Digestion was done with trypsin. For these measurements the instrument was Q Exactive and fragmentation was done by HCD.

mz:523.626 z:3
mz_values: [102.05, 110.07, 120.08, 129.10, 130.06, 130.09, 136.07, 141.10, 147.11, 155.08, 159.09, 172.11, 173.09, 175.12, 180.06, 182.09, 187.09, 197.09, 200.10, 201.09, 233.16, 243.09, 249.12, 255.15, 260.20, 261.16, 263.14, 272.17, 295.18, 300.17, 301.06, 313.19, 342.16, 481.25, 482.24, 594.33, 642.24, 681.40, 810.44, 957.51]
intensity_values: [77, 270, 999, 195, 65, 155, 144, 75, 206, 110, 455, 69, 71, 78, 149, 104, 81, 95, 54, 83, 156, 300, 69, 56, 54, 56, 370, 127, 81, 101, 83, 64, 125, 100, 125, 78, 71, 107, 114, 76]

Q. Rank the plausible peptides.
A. QALWLFEGNHLLK
Conf.: secure, 99%
Runners-up: n/a

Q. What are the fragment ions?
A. imm E 102.05, imm H 110.07, imm F 120.08, y1-H2O+ 129.10, y1-NH3+ 130.09, y1+ 147.11, imm W 159.09, a2+ 172.11, b2-H2O+ 182.09, b2+ 200.10, LF-CO internal 233.16, y2+ 260.20, LF internal 261.16, b3-H2O+ 295.18, b3+ 313.19, b4-H2O+ 481.25, b4-NH3+ 482.24, b5-H2O+ 594.33, y6+ 681.40, y7+ 810.44, y8+ 957.51

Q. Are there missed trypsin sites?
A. Zero.